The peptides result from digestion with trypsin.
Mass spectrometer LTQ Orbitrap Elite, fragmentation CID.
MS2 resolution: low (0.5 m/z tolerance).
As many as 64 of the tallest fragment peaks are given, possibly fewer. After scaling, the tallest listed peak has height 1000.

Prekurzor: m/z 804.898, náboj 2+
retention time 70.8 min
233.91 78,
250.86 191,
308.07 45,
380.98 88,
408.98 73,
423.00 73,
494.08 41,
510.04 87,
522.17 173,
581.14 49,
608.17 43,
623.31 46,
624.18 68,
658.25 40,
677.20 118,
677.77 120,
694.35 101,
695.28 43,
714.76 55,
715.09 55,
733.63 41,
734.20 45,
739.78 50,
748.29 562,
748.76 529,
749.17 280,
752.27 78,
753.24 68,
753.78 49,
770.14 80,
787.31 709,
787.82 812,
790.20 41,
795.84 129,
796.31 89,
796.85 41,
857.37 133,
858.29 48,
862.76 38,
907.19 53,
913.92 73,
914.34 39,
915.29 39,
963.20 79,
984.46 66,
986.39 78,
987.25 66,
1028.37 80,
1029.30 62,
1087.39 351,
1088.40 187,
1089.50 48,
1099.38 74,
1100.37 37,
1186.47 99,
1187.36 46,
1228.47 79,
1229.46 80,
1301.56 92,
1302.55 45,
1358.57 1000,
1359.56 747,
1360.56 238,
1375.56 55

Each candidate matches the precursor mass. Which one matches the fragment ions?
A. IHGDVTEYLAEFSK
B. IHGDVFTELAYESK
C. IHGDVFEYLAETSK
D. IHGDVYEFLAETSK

Option: A; peptide: IHGDVTEYLAEFSK.

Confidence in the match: 99%
Explained peaks:
m/z 1358.57: y12
m/z 1359.56: y12 13C
m/z 748.29: y13++
m/z 1087.39: y9
m/z 250.86: b2
m/z 1088.40: y9 13C
m/z 522.17: b5
m/z 857.37: y7
m/z 795.84: precursor-H2O++
m/z 677.20: y6-NH3
m/z 694.35: y6
m/z 1186.47: y10
m/z 1301.56: y11
m/z 380.98: y3
m/z 510.04: y4
m/z 1028.37: b9
m/z 1228.47: b11
m/z 752.27: b7
m/z 986.39: y8
m/z 1099.38: b10
m/z 423.00: b4
m/z 1029.30: b9 13C
m/z 1375.56: b12
m/z 581.14: y5
m/z 858.29: y7 13C
m/z 623.31: b6
m/z 1187.36: y10 13C
m/z 1302.55: y11 13C
m/z 734.20: b7-H2O
m/z 308.07: b3
m/z 695.28: y6 13C
m/z 915.29: b8
m/z 1100.37: b10 13C